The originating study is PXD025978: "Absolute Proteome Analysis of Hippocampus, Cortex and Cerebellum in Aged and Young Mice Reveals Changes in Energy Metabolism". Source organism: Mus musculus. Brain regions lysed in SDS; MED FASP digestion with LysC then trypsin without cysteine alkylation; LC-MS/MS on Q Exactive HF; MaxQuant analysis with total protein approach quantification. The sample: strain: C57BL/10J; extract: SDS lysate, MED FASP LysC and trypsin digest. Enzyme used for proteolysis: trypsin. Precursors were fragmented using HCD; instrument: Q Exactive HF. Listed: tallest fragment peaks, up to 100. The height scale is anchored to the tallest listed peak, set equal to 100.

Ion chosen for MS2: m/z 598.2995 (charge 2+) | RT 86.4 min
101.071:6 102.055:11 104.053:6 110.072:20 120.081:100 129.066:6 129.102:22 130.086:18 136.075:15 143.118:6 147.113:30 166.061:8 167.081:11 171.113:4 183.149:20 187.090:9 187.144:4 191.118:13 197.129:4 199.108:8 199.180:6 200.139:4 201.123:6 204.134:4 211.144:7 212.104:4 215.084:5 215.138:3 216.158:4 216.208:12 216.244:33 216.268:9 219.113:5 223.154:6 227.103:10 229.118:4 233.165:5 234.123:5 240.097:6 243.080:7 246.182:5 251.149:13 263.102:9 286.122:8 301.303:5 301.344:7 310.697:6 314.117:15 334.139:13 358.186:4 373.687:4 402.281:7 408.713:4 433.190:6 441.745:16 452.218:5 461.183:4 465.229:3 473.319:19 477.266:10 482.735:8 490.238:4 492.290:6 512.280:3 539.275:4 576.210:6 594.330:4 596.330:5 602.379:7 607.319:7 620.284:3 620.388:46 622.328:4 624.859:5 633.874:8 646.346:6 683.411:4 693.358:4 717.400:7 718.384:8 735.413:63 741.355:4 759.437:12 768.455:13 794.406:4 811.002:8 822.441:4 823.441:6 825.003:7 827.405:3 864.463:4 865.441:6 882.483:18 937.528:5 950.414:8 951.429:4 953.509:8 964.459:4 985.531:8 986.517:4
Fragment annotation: immonium Q = 101.07, immonium M = 104.05, immonium F = 120.08, y1-H2O+ = 129.10, y1-NH3+ = 130.09, y1+ = 147.11, AF-CO internal = 191.12, a2+ = 215.08, AF internal = 219.11, b2+ = 243.08, y2+ = 246.18, FD internal = 263.10, a3+ = 286.12, y5++ = 310.70, b3+ = 314.12, AFD internal = 334.14, y3+ = 402.28, a4+ = 433.19, y7++ = 441.75, b4+ = 461.18, y4+ = 473.32, y8++ = 477.27, DFAR internal = 490.24, b5+ = 576.21, y5+ = 620.39, y6-H2O+ = 717.40, y6-NH3+ = 718.38, y6+ = 735.41, y7-H2O+ = 864.46, y7+ = 882.48, b8+ = 950.41
Sequence: [-17.0265]-QMAFDFARVK
ID confidence: confident, 99%
Modifications: cyclisation to pyroglutamate on the N-terminus
Monoisotopic mass: 1194.5856 Da
Backbone bonds with an ion: 8 of 9
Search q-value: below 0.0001
Protein: Clathrin coat assembly protein AP180 (Snap91, Q61548)
Species: Mus musculus
Neutral mass: 1194.584 Da